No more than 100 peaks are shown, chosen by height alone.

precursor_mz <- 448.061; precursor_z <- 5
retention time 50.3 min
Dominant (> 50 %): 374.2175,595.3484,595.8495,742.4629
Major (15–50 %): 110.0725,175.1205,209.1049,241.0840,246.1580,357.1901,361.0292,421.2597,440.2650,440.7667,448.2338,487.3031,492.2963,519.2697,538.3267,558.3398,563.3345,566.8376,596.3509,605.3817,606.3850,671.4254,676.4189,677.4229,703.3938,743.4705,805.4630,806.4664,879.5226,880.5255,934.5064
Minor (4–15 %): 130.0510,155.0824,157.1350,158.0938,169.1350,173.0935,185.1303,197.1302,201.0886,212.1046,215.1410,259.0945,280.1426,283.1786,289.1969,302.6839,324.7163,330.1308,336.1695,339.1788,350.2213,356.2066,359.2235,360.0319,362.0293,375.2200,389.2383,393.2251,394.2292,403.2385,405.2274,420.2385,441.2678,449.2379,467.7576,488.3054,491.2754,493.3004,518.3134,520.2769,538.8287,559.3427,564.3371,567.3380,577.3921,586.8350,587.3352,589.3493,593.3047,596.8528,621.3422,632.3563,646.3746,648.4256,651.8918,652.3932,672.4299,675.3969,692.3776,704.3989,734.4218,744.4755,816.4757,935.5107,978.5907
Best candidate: LVHAALAEELGGPVHALAIQAR
Confidence: 99%
Modifications: none | Formula: C100H166N30O28 | Share of listed intensity explained: 83% | Protein match: BolA-like protein 1 (BOLA1, Q9Y3E2) | Residues: 88-109 | Protein's organism: Homo sapiens | Precursor neutral mass: 2235.269 Da | Order not shown by the fragments: L1-H3
What each peak is:
110.0725 → H immonium
155.0824 → int(GP)
157.1350 → int(AL-CO)
158.0938 → y1-NH3
169.1350 → int(PV-CO)
173.0935 → int(AE-CO)
175.1205 → y1
185.1303 → int(AL)
197.1302 → int(PV)
201.0886 → int(AE)
209.1049 → int(HA)
212.1046 → int(GGP)
241.0840 → int(EE-H2O)
246.1580 → y2
259.0945 → int(EE)
280.1426 → int(HAA)
330.1308 → int(AEE)
350.2213 → b3
356.2066 → y3-H2O
357.1901 → y3-NH3
359.2235 → y10+++
374.2175 → y3
375.2200 → y3 isotope
393.2251 → int(HAAL)
394.2292 → int(HAAL) isotope
403.2385 → b8++
405.2274 → int(PVHA)
421.2597 → b4
440.2650 → y8++
440.7667 → y8++ isotope
441.2678 → y8++ 2nd isotope
467.7576 → b9++
487.3031 → y4
488.3054 → y4 isotope
492.2963 → b5
493.3004 → b5 isotope
518.3134 → int(PVHAL)
538.3267 → y10++
538.8287 → y10++ isotope
558.3398 → y5
559.3427 → y5 isotope
566.8376 → y11++
567.3380 → y11++ isotope
586.8350 → y12-NH3++
587.3352 → y12-NH3++ isotope
589.3493 → int(PVHALA)
595.3484 → y12++
595.8495 → y12++ isotope
596.3509 → y12++ 2nd isotope
596.8528 → y12++ 3rd isotope
605.3817 → b6
606.3850 → b6 isotope
648.4256 → a7
651.8918 → y13++
652.3932 → y13++ isotope
671.4254 → y6
672.4299 → y6 isotope
676.4189 → b7
677.4229 → b7 isotope
742.4629 → y7
743.4705 → y7 isotope
744.4755 → y7 2nd isotope
805.4630 → b8
806.4664 → b8 isotope
879.5226 → y8
880.5255 → y8 isotope
934.5064 → b9
935.5107 → b9 isotope
978.5907 → y9

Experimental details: Sample origin: Homo sapiens. Enzyme: trypsin. Fragmented by HCD.